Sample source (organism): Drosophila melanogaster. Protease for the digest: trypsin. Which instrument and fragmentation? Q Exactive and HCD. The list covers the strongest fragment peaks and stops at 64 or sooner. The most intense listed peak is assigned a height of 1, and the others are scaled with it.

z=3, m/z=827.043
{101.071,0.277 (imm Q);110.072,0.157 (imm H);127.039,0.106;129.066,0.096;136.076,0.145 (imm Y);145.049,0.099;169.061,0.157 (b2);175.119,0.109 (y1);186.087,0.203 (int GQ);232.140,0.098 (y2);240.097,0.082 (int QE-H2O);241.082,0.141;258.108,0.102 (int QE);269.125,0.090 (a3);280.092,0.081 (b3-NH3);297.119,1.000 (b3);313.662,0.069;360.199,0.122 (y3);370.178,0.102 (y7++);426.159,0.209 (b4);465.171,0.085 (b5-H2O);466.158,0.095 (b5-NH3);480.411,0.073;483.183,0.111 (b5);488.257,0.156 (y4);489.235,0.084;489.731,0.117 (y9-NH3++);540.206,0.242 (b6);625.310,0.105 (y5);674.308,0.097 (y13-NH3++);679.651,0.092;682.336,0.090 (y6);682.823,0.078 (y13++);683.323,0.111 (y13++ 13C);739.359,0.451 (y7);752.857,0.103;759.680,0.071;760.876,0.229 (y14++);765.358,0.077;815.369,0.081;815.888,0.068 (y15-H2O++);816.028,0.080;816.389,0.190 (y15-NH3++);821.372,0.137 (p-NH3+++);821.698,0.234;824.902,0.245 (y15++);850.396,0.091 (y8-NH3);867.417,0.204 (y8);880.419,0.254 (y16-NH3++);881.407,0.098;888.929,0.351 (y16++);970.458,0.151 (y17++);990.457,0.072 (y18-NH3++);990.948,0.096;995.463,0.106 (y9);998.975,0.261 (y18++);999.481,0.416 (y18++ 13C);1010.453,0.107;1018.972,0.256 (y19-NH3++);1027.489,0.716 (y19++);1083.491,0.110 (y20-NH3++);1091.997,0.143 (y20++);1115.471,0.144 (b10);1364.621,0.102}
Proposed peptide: [-17.0265]-QGQEGGYQQRPSGQQQGGHQQGR
Conf.: 0.99
Elemental formula: C99H151N39O37
Explained intensity: 83%
Cleavages seen: 18 of 22
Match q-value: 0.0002
Protein match: Protein argonaute-2 (AGO2, Q9VUQ5)
Neutral mass: 2478.107 Da
Residues whose order the peaks leave open: Q1-G2, P11-Q14